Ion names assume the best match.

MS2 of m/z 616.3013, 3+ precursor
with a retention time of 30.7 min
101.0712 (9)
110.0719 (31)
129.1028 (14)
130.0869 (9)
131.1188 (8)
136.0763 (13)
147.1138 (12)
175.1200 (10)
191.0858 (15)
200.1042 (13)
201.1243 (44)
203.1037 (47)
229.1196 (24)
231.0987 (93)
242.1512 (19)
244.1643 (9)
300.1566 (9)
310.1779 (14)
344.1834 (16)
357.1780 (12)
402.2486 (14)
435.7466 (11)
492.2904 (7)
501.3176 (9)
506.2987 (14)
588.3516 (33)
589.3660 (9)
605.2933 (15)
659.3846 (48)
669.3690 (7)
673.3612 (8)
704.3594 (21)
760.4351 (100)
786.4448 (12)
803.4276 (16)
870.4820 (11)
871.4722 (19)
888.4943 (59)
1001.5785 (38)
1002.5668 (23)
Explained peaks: 110.0719: imm. H, 129.1028: y1-H2O, 130.0869: y1-NH3, 136.0763: imm. Y, 147.1138: y1, 191.0858: a2, 310.1779: y2, 506.2987: y4, 669.3690: y5
Suggested sequence: M[+15.9949]AGSDIHEALHYPVYK
Confidence: 90%
Runners-up: -
Modified residues: oxidation on M1
Matched intensity: 14%
Source protein: UPF0744 protein YSC83 (YSC83, P32792)
Measured neutral mass: 1845.882 Da
Stretches of unproven order: M1-H11, P13-V14

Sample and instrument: Sample source (organism): Saccharomyces cerevisiae. enzyme=trypsin. Fragmentation: HCD.